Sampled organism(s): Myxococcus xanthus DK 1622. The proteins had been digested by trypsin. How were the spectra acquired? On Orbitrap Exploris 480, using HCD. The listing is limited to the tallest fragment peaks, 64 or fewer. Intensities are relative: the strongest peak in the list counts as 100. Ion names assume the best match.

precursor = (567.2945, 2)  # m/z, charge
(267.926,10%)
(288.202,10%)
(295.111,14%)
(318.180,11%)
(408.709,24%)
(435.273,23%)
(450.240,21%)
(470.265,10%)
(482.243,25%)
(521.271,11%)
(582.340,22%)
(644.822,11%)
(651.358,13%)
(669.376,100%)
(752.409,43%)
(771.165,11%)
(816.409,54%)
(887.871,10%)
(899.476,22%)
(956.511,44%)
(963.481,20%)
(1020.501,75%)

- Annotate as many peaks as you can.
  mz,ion
288.20,y2
295.11,int FM[+15.9949]
318.18,b3
408.71,y6 2+
435.27,y3
450.24,y7-CH4SO 2+
482.24,y7 2+
582.34,y4
651.36,y5-H2O
669.38,y5
752.41,y6-CH4SO
816.41,y6
899.48,y7-CH4SO
963.48,y7
1020.50,y8

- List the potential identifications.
  LGFM[+15.9949]SFFIR
Certainty: 99%

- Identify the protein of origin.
  Dihydrolipoyllysine-residue succinyltransferase component of 2-oxoglutarate dehydrogenase complex (sucB, Q1CZK2), residues 225 to 233.

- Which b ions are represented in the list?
  b3.

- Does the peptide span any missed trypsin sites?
  None were missed.